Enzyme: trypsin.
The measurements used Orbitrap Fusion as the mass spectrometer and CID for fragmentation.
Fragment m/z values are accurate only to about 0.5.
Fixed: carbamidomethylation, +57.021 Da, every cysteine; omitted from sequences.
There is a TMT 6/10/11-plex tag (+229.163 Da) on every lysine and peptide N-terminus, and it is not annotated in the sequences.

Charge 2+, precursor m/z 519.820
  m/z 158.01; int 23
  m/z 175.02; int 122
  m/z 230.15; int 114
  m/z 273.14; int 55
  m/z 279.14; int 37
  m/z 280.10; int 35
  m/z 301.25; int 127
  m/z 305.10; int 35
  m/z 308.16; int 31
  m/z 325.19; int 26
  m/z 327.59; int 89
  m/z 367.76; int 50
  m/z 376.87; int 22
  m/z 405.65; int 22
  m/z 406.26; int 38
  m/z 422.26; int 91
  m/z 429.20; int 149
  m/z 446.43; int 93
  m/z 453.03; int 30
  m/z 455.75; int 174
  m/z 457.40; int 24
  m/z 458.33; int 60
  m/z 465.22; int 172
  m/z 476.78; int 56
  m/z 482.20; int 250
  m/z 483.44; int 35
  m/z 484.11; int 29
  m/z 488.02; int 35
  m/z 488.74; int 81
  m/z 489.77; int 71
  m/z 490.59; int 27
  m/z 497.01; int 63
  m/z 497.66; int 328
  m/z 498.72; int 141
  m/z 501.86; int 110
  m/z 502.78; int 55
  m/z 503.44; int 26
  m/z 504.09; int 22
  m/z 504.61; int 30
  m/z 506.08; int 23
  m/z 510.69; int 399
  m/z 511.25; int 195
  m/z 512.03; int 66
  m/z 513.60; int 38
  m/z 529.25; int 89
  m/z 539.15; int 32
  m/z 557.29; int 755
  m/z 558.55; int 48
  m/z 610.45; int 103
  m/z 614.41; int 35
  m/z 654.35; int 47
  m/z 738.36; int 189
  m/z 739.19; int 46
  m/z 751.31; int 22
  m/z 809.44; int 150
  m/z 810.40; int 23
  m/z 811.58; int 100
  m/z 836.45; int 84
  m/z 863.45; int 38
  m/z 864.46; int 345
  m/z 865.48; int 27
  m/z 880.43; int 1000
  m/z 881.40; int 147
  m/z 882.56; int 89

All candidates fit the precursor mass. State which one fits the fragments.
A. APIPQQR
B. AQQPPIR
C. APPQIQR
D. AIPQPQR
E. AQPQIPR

Choice B (AQQPPIR).

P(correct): 99%
Peak labels:
ion	m/z
y1-NH3	158.01
y1	175.02
a1	273.14
b1	301.25
b2	429.20
y4-NH3	465.22
y4	482.20
precursor-H2O 2+	510.69
a3	529.25
b3	557.29
y5	610.45
b4	654.35
y6	738.36
y6 13C	739.19
b5	751.31
a6	836.45
b6	864.46
b6 13C	865.48